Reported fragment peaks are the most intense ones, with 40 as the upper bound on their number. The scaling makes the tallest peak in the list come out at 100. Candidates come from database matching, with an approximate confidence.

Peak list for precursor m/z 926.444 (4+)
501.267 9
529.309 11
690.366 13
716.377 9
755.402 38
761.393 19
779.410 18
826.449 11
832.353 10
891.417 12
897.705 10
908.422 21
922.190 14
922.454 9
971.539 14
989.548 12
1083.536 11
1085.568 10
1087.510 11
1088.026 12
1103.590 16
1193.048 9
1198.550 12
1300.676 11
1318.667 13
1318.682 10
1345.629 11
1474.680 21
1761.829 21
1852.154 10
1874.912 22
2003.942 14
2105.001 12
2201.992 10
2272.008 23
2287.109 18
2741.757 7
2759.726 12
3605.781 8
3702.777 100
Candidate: EGLASIHAPINSQLS(ph)TELSTVEFDEQAPEERPK, 0.80 / EGLASIHAPINSQLST(ph)ELSTVEFDEQAPEERPK, 0.15
Localization is not certain.
Observed mass: 3701.747 Da
Fragment matches for the leading candidate: 529.309 y4+, 755.402 y6+, 826.449 y7+, 1083.536 y9+, 1198.550 y10+, 1345.629 y11+, 1474.680 y12+, 1761.829 y15+, 1874.912 y16+, 2003.942 y17+, 2105.001 y18+, 2272.008 y19+, 1193.048 y20++, 779.410 b8+, 989.548 b10+, 1103.590 b11+, 1318.682 b13+, 716.377 b14++, 1087.510 y19-H3PO4++, 2287.109 y20-H3PO4+, 690.366 b7-H2O+, 761.393 b8-H2O+, 971.539 b10-H2O+, 1085.568 b11-H2O+, 1300.676 b13-H2O+, 922.190 prec-NH3++++

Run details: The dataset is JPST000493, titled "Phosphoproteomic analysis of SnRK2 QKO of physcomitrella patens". The sample: organism: Physcomitrella patens. Proteolysis: trypsin. Acquired on TripleTOF 5600.